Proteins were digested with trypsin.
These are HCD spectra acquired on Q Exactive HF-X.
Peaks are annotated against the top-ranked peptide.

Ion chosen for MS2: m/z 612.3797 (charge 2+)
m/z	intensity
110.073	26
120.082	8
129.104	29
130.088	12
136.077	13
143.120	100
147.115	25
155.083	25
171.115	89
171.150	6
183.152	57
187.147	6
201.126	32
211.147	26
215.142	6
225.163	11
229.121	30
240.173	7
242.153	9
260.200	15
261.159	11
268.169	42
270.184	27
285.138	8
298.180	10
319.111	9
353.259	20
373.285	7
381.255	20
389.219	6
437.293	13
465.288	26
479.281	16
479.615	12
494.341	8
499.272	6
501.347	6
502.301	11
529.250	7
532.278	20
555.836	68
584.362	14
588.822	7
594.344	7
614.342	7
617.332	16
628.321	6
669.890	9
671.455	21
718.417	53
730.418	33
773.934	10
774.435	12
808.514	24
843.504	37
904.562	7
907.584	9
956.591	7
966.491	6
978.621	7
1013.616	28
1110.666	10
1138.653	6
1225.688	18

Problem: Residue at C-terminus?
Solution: Lysine (K)

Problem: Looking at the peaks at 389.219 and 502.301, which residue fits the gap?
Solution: Subtraction gives 113.082, which matches the residue mass of leucine or isoleucine (L/I) (113.084).

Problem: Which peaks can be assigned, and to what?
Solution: {"y1 +K": 147.12, "y3 +GG": 261.16, "y4 +Q": 389.22, "y5 +L": 502.30, "y6 +D": 617.33, "y7 +L": 730.42, "y8 +I": 843.50, "y9 +I": 956.59, "y10 +G": 1013.62, "y11 +P": 1110.67, "y11++": 555.84, "b2 +IP": 211.15, "b3 +G": 268.17, "b4 +I": 381.26, "b5 +I": 494.34, "y1-H2O": 129.10, "y1-NH3": 130.09, "a2": 183.15, "a3": 240.17, "a4": 353.26}

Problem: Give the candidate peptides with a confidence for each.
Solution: IPGIILDLQGGK
Conf.: 0.99

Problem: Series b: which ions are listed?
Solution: b2, b3, b4 and b5.

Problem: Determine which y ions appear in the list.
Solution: y1, y3, y4, y5, y6, y7, y8, y9, y10 and y11.